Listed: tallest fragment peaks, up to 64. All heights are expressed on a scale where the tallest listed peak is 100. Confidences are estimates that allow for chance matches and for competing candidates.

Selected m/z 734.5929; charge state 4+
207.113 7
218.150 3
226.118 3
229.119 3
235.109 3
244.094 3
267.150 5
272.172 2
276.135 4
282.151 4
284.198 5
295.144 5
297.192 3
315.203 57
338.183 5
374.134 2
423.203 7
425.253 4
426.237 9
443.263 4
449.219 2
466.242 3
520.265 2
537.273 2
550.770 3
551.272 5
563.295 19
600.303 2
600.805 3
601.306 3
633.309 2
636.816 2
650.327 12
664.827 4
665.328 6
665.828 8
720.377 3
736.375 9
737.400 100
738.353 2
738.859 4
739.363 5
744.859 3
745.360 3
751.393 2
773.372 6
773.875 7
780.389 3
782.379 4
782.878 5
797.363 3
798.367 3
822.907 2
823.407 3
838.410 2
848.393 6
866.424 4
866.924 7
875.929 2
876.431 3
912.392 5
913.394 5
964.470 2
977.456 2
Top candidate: AIVMAH[Carbamidomethyl]APDHVEFSVSFQDM[Oxidation]SPQYR
Confidence: weak
Runners-up: AIVM[Carbamidomethyl]AHAPDHVEFSVSFQDM[Oxidation]SPQYR (very weak)
These differ only in where the modification sits.
Peak assignments (top candidate):
- y4++, 282.151
- b3, 284.198
- y2, 338.183
- y3-NH3, 449.219
- y3, 466.242
- b10++, 550.770
- y4, 563.295
- b11++, 600.303
- b11++ 13C, 600.805
- b11++ 13C2, 601.306
- y5, 650.327
- b12++, 664.827
- b7, 751.393
- y6, 797.363
- y7-CH4SO, 848.393
- y7, 912.392
- y7 13C, 913.394

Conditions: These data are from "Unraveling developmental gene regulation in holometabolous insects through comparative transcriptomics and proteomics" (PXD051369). The sample was taken from Bombyx mori. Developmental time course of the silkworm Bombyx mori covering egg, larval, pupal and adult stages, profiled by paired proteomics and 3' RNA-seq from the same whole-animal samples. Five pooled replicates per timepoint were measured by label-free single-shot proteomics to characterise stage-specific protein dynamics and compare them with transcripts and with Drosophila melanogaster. Recorded for this sample: material: whole animal; time: egg, freshly laid (white); stage: egg. Enzyme used for proteolysis: trypsin. Acquisition: HCD on Orbitrap Exploris 480.